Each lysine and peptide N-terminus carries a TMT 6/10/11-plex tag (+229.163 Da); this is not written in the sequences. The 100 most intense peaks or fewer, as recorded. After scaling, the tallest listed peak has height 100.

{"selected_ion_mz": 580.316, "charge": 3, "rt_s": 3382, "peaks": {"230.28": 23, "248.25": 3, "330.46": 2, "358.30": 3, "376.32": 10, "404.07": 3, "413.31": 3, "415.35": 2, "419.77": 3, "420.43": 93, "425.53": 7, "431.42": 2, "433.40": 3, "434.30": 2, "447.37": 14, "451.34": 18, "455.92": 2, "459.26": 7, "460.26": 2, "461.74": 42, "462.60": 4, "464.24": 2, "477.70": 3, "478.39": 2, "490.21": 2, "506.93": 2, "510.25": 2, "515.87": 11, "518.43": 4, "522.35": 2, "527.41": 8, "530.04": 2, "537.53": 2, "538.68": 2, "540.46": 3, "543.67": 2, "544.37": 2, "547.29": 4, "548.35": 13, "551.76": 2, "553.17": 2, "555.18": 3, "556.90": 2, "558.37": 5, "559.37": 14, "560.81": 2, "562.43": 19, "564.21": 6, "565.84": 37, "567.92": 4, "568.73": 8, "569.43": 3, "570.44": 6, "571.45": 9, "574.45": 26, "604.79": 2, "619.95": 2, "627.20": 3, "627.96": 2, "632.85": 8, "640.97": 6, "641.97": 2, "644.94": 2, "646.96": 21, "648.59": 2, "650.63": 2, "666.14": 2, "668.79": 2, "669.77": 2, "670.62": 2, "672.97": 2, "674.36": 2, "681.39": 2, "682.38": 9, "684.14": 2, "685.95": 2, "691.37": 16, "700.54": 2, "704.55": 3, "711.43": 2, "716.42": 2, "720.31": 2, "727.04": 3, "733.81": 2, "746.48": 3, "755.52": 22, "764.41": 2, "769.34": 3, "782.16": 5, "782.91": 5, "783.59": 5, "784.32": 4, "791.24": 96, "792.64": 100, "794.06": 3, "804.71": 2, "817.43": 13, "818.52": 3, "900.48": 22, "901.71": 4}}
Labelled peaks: 230.28 b3 2+, 376.32 y1, 447.37 y2, 459.26 b3, 460.26 b3 13C, 461.74 b8 2+, 559.37 y3-NH3, 574.45 parent-H2O 3+, 646.96 b11 2+, 682.38 b12 2+ or y11-H2O 2+, 691.37 y11 2+, 704.55 y4, 817.43 y5, 818.52 y5 13C
What it could be:
1. GATPAASDIQEAK + a sodium ion in place of a proton (+21.982 Da) (site open) - 40%
2. none of these - 60%

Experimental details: Enzymatic digestion was performed using trypsin. Instrument used: Orbitrap Fusion Lumos. Fragmentation used: CID. Fragment m/z values are accurate only to about 0.5.